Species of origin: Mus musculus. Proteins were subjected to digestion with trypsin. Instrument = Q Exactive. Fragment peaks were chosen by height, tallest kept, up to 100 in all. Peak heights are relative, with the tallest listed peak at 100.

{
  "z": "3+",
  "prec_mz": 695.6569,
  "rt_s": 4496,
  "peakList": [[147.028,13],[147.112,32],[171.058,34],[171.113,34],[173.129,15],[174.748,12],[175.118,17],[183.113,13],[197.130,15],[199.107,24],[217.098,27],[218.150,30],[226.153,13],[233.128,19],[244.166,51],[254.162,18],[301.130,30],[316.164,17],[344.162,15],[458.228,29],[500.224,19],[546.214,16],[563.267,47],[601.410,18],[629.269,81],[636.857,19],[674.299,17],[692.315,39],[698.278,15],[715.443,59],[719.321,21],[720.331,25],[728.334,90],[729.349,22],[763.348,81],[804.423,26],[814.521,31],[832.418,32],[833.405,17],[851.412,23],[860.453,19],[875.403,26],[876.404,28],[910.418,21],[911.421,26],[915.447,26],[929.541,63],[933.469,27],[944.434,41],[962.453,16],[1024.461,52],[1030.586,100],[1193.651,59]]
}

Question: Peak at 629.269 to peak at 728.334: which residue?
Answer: It works out to 99.065, which fits valine (V) (residue mass 99.068).

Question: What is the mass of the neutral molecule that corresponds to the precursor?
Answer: 2083.949 Da, where the mass equals 3 times (m/z − 1.00728).

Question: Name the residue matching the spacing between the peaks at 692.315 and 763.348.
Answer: Gap 71.033: alanine (A), residue mass 71.037.

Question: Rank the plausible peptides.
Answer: HYQAEVFSVNFAESEEAK
Probability: 99%

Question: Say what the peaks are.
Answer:
mz,ion
147.112,y1
218.150,y2
301.130,b2
458.228,y4-H2O
500.224,b4
563.267,y5
629.269,b5
674.299,y6-H2O
692.315,y6
720.331,y13-NH3^2
728.334,b6
763.348,y7
875.403,b7
876.404,b7 M+1
910.418,y8
944.434,b8-H2O
1024.461,y9

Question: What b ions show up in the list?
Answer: b2, b4, b5, b6 and b7.

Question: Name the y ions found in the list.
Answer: y1, y2, y5, y6, y7, y8 and y9.

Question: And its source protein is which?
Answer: Alpha-1-antitrypsin 1-1 (Serpina1a, P07758), residues 155 to 172; the same sequence is also encoded elsewhere (other genes: 4).

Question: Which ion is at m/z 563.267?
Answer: m/z 563.267: y5, the last 5 residues (SEEAK), charge 1+.